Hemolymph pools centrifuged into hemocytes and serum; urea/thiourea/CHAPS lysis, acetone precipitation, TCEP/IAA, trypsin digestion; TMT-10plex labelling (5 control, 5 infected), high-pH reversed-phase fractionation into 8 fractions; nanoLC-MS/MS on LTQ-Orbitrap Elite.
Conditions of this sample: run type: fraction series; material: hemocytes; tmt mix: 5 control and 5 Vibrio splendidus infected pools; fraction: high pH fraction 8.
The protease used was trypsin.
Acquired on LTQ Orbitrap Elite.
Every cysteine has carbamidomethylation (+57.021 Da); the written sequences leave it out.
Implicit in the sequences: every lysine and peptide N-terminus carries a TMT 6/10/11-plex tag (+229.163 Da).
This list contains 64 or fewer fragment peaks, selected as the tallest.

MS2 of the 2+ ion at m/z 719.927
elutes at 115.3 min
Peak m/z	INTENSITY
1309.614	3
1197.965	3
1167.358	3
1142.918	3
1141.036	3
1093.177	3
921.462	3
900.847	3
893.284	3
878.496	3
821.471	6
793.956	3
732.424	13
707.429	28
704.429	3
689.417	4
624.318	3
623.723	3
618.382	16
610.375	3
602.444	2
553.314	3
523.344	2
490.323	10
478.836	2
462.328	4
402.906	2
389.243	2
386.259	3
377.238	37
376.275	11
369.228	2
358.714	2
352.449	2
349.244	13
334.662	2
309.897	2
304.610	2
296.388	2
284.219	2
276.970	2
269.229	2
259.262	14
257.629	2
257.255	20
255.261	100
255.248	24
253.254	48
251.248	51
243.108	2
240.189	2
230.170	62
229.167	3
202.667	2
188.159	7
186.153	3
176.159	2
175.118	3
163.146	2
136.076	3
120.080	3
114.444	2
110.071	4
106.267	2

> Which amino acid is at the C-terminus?
K, that is, lysine.

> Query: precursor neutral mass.
It is 1437.839 Da, since (m/z − 1.00728) × 2 gives that value.

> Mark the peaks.
cleaved tag: 230.170
b1+: 377.238
y4+: 707.429
b3+: 618.382
b4+: 732.424
a1+: 349.244
y1+: 376.275
b2+: 490.323
y5+: 821.471
a2+: 462.328
y4-H2O+: 689.417
y3+: 610.375
imm. F: 120.080
a4+: 704.429
y2+: 523.344

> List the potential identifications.
FIQNPSFK, firm

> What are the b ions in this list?
b1, b2, b3 and b4.

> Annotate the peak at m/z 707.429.
The signal at m/z 707.429 corresponds to y4+, namely the last 4 residues (PSFK), charge 1+.

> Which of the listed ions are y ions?
y1, y2, y3, y4 and y5.

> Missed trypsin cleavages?
Missed sites: 0.